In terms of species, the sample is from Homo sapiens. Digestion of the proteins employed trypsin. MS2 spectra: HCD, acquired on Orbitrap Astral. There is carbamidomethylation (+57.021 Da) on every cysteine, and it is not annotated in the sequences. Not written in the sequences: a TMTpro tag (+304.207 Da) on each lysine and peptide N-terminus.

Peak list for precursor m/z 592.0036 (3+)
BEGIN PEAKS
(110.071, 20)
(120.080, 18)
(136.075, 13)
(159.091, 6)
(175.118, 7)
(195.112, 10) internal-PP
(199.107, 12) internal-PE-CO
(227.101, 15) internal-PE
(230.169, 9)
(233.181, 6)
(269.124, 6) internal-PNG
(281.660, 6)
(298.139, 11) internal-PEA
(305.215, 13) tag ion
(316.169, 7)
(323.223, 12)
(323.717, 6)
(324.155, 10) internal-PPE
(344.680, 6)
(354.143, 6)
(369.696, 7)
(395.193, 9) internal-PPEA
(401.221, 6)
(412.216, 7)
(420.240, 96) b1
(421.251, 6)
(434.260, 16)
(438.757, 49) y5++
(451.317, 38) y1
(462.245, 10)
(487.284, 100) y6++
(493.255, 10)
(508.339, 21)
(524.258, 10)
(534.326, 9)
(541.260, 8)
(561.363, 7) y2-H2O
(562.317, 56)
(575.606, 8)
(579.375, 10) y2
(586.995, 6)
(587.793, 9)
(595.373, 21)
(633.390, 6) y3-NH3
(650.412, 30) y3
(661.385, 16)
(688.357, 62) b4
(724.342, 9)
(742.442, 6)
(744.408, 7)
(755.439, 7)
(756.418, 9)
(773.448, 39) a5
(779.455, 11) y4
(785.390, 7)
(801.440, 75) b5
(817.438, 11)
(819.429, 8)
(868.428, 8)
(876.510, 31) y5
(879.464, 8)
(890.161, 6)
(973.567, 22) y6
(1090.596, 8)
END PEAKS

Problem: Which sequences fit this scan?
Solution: DPNGLPPEAQK (prob. 99%)

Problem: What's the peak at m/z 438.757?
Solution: The peak at m/z 438.757 is y5++: the last 5 residues (PEAQK), charge 2+.

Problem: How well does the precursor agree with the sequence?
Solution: Since the calculated m/z is 592.0045, the error works out to -1.6 ppm.

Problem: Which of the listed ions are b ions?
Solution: b1, b4 and b5.

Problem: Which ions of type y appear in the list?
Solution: y1, y2, y3, y4, y5 and y6.